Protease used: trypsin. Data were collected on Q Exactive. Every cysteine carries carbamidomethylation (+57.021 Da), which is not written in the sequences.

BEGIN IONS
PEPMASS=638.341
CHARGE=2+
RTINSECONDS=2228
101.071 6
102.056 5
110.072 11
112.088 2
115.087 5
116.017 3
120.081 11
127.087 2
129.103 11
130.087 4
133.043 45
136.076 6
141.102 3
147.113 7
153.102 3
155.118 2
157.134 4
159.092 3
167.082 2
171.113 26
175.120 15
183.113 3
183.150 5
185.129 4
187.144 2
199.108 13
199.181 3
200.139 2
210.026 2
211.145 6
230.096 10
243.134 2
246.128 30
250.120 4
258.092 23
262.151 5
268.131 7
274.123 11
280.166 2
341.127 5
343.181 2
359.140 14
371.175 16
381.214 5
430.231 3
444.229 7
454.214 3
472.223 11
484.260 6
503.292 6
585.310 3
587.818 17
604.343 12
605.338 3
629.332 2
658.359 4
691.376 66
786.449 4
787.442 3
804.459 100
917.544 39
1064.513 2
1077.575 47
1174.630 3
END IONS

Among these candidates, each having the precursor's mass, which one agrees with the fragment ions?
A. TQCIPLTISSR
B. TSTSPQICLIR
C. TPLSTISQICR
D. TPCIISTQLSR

Choice D, TPCIISTQLSR. The b and y ions that match come to 4 for A, 3 for B, 5 for C and 14 for D.

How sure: 99%
Ion assignments: immonium Q (101.071), immonium R-NH3 (112.088), immonium C(cam) (133.043), a2+ (171.113), y1+ (175.120), b2+ (199.108), int PC-CO (230.096), int CI-CO (246.128), int PC (258.092), y2+ (262.151), int CI (274.123), b3-H2O+ (341.127), b3+ (359.140), int PCI (371.175), int ISTQ (430.231), a4+ (444.229), b4-H2O+ (454.214), b4+ (472.223), int PCII (484.260), y4+ (503.292), b5+ (585.310), y10++ (587.818), y5+ (604.343), precursor-H2O++ (629.332), y6+ (691.376), y7-H2O+ (786.449), y7+ (804.459), y8+ (917.544), y9+ (1077.575), y10+ (1174.630)